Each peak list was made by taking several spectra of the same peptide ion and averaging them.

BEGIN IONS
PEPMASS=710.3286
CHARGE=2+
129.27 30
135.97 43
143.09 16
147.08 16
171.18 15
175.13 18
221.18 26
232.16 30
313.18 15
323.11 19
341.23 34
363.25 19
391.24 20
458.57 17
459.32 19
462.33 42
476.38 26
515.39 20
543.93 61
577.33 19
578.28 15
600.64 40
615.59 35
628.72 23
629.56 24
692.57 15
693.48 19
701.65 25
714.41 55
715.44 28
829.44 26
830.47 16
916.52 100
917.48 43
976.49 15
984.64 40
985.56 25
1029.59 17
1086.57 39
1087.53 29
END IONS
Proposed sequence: YGLGISDHDTEGR
Probability: 99%
Modified residues: none; Formula: C59H90N18O23; Theoretical neutral mass: 1418.6426 Da; Intensity explained: 62%
Fragment matches:
y1 175.13
y2 232.16
y4 462.33
y5 577.33
y6 714.41
y7 829.44
y8 916.52
y9 1029.59
y9 2+ 515.39
y10 1086.57
y10 2+ 543.93
y11 2+ 600.64
b2 221.18
b4 391.24
a4 363.25
a5 476.38
precursor-H2O 2+ 701.65
y6 M+1 715.44
y7 M+1 830.47
y8 M+1 917.48
y10 M+1 1087.53

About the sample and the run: Sample organism: Zea mays. Fragmented by HCD. Expect fragment mass errors of up to 0.5 m/z.